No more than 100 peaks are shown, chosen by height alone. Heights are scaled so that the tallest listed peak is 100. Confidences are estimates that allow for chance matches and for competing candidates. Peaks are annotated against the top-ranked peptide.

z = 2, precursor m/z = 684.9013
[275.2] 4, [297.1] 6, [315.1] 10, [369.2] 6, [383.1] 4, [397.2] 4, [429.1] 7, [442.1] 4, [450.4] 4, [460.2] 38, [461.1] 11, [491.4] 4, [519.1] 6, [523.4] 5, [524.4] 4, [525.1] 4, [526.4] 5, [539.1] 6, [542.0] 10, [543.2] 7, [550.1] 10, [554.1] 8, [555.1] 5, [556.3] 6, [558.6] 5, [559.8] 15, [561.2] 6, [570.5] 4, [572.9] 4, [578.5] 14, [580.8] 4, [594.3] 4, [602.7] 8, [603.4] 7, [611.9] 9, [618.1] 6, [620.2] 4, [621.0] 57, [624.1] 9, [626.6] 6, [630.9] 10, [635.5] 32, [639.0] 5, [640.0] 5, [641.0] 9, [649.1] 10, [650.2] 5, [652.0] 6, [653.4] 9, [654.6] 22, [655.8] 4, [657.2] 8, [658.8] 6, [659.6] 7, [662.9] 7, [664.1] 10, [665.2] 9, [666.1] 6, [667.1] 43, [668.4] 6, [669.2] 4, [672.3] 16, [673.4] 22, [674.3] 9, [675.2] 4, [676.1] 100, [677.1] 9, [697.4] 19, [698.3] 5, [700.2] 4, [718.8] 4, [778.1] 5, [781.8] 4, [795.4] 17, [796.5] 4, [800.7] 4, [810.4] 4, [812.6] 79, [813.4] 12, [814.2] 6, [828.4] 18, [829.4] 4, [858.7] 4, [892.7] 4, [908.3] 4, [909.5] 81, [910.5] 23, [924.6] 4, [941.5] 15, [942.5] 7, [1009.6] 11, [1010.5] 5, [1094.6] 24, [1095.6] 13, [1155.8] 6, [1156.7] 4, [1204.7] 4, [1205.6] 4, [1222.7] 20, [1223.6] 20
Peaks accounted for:
275.2  y2
460.2  y4
672.3  y6
828.4  y7
941.5  y8
578.5  y10^2+
635.5  y11^2+
315.1  b3
697.4  b6
909.5  b8
1094.6  b10
1222.7  b11
611.9  b11^2+
810.4  y7-H2O
924.6  y8-NH3
297.1  b3-H2O
523.4  b5-H2O
1204.7  b11-H2O
1205.6  b11-NH3
676.1  precursor-H2O^2+
461.1  y4 M+1
698.3  b6 M+1
829.4  y7 M+1
910.5  b8 M+1
942.5  y8 M+1
1095.6  b10 M+1
Rank 1: VNTLIRPDGQKK 99%
Mods: none; Formula: C59H105N19O18; Monoisotopic mass: 1367.7885 Da; Precursor mass error: -0.3 ppm; Explained intensity: 42%; Bond coverage: 9 of 11; Protein: Large ribosomal subunit protein uL23c (CHLRE_06g282500v5, A8J239); Residues: 115-126; Observed mass: 1367.788 Da; Order taken from the database: P7-D8, G9-Q10

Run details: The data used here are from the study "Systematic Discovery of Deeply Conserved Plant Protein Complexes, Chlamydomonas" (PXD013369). Taxon: Chlamydomonas reinhardtii. Experimental condition: run type: fraction series; strain: UTEX 2337 (cell wall-less); material: whole cells; extract: nuclear extract (CelLytic PN kit); method: size exclusion fractionation (BioSep-SEC-s4000), Orbitrap Fusion; fraction: 14. The peptides come from proteins digested with trypsin. Expect fragment mass errors of up to 0.5 m/z.